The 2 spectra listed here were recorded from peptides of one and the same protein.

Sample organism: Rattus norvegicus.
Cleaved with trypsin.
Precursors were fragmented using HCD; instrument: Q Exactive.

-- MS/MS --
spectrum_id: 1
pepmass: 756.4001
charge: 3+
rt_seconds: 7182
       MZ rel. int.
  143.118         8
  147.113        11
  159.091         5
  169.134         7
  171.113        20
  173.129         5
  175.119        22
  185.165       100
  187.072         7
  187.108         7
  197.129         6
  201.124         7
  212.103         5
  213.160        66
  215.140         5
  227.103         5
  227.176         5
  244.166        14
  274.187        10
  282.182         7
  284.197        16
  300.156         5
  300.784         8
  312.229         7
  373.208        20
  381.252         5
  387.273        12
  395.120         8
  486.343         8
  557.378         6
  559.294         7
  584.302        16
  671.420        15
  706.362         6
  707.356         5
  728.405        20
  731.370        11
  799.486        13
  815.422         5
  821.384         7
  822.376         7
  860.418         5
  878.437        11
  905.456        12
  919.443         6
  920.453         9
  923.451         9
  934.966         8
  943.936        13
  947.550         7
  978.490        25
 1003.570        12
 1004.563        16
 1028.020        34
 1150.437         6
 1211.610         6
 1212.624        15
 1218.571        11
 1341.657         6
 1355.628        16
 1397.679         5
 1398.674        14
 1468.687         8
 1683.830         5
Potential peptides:
- VIVSLSSILHDDKEFPNPEK - near certain
Fragment assignments:
- y1, 147.113
- int(SL-CO), 173.129
- a2, 185.165
- y3++, 187.108
- int(SL), 201.124
- int(PN), 212.103
- b2, 213.160
- int(PE), 227.103
- int(IL), 227.176
- b3, 312.229
- y3, 373.208
- b4-H2O, 381.252
- y5, 584.302
- y6, 731.370
- b8, 799.486
- y7, 860.418
- y15++, 878.437
- y16++, 934.966
- y17++, 978.490
- y18++, 1028.020
- y10, 1218.571
- y11, 1355.628
- y12, 1468.687

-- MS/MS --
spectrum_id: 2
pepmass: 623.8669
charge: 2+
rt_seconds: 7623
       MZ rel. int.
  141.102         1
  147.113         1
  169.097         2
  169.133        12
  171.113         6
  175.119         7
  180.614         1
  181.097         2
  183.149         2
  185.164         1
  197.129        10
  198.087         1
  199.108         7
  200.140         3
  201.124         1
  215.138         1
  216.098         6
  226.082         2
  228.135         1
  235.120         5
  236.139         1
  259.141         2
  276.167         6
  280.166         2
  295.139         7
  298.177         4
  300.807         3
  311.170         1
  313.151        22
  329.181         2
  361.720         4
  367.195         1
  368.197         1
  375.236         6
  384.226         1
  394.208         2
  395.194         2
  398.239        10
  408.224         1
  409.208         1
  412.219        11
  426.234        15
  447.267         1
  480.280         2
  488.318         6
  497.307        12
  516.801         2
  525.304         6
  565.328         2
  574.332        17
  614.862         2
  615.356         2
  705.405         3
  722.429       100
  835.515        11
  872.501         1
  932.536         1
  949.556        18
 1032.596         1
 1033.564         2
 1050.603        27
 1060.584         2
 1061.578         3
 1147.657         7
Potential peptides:
- VPTNLPHLVTR - near certain
Fragment assignments:
- a2, 169.133
- int(PT-CO), 171.113
- y1, 175.119
- int(PT-H2O), 181.097
- b2, 197.129
- int(TN-H2O), 198.087
- int(PT), 199.108
- int(NL-CO), 200.140
- int(VT), 201.124
- int(TN), 216.098
- int(NL), 228.135
- int(PH), 235.120
- y2-NH3, 259.141
- y2, 276.167
- b3-H2O, 280.166
- int(PTN-H2O), 295.139
- b3, 298.177
- int(TNL-H2O), 311.170
- int(PTN), 313.151
- int(TNL), 329.181
- y6++, 361.720
- y3, 375.236
- a4, 384.226
- b4-H2O, 394.208
- b4-NH3, 395.194
- b4, 412.219
- int(PTNL), 426.234
- y4, 488.318
- a5, 497.307
- y9-H2O++, 516.801
- b5, 525.304
- y10-H2O++, 565.328
- y10++, 574.332
- prec-H2O++, 614.862
- prec-NH3++, 615.356
- y6-NH3, 705.405
- y6, 722.429
- y7, 835.515
- b8, 872.501
- y8-NH3, 932.536
- y8, 949.556
- y9-H2O, 1032.596
- y9, 1050.603
- y10, 1147.657

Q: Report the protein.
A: Cytochrome P450 2C11 (Cyp2c11, P08683).

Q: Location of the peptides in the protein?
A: VPTNLPHLVTR (362-372), VIVSLSSILHDDKEFPNPEK (387-406).

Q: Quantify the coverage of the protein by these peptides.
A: Out of 500 residues, 31; that is 6%.